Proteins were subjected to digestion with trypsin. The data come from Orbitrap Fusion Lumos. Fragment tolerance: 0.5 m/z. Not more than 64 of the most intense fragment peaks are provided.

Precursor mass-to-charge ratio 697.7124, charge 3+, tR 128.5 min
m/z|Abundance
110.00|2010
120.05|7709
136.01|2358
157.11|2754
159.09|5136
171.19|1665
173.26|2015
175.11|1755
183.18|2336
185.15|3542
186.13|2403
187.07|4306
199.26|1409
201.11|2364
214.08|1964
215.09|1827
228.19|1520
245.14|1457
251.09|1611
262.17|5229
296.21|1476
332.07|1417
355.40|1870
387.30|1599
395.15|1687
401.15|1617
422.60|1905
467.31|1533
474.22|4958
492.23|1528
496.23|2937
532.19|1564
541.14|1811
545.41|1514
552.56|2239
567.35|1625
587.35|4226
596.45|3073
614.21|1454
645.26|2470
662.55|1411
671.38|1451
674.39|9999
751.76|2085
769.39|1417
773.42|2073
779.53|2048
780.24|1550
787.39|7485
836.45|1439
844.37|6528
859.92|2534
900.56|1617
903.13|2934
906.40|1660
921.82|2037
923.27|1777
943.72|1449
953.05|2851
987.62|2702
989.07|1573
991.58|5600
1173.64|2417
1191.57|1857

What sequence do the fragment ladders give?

The precursor appears at m/z 697.7124 with charge 3+; its neutral mass is 2090.115 Da.

y ions: C-terminus first, starting mass water plus a proton (19.018):
y1 175.11: +156.09 = R
y2 262.17: +87.06 = S
y4 474.22: +212.05 = a gap (could be D + P, or L/I + V, in either order)
y5 587.35: +113.13 = L/I
y6 674.39: +87.04 = S
y7 787.39: +113.00 = L/I
y8 900.56: +113.17 = L/I
y9 987.62: +87.06 = S
Interval from the last y ion to the full peptide (MH+): 1103.50 = a gap that this step does not resolve

b series from the N-terminal end, starting value H+ (1.007):
b2 199.26: +198.25 = a gap (could be P + T, or V + V, in either order)
b ion 532.19: +332.93 = a gap (could be F + W, or M(+15.99) + W, in either order)
b ion 645.26: +113.07 = L/I
b ion 773.42: +128.16 = K/Q
b ion 844.37: +70.95 = A
b ion 991.58: +147.21 = F
b ion 1191.57: +199.99 = a gap (could be A + E, or L/I + S, or T + V, in either order)

Across the two ladders, b 991.58 to the complement of y 987.62: 112.93 = L/I

Together the steps give <gap 198.25><gap 332.93>L(K/Q)AFLSLLSL<gap 212.05>SR, with each open stretch written as its mass. Read L as L or I.

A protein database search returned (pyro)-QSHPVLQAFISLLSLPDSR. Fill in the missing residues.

198.25 = (pyro)-QS (calculated 198.064)
332.93 = HPV (calculated 333.180)
212.05 = PD (calculated 212.080)
The peptide's calculated mass is 2090.116 Da.

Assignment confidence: near certain
Ion assignments: 175.11: y1; 262.17: y2; 474.22: y4; 587.35: y5; 674.39: y6; 787.39: y7; 900.56: y8; 987.62: y9; 199.26: b2; 532.19: b5; 645.26: b6; 773.42: b7; 387.30: b7^2; 844.37: b8; 991.58: b9; 496.23: b9^2; 1191.57: b11; 596.45: b11^2; 157.11: y1-H2O; 245.14: y2-NH3; 769.39: y7-H2O; 1173.64: b11-H2O; 171.19: a2; 110.00: immonium H; 120.05: immonium F